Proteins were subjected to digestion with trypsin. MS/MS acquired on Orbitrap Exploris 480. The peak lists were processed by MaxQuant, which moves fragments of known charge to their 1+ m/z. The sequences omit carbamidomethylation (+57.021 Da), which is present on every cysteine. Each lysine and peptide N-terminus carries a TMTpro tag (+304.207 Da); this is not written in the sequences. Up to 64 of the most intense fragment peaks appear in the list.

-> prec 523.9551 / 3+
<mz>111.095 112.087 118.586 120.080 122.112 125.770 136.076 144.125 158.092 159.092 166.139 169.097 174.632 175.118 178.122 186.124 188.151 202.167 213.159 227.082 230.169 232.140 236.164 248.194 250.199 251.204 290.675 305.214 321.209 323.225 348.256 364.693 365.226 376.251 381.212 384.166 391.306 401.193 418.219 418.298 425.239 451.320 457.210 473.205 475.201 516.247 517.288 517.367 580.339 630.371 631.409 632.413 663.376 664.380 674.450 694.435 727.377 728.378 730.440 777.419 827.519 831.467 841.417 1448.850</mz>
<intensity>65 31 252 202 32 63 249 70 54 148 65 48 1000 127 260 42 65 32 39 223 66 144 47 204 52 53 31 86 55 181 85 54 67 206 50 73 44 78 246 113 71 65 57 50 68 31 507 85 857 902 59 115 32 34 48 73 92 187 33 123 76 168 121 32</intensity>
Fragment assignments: y1 +R (175.12), y2 +G (232.14), y3 +W (418.22), y4 +V (517.29), y5 +L (630.37), y6^2 +V (365.23), b1 +A (376.25), b3 +FG (580.34), b4 +M(ox) (727.38), b5 +N (841.42), y1-17 (158.09), y3-17 (401.19), b4-64 (663.38), b5-64 (777.42), a1 (348.26), int VL (213.16), immonium R-17 (112.09), immonium F (120.08), immonium W (159.09), whole tag (305.21)
Potential peptides:
1. AFGM(ox)NVLVWGR, 0.99
Modifications: oxidation on M4
Elemental formula: C66[13C]7H113N17[15N]2O17S
Theoretical neutral mass: 1568.8458 Da
Cleavages seen: 9 of 10
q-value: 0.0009
Measured neutral mass: 1568.843 Da
Order not shown by the fragments: F2-G3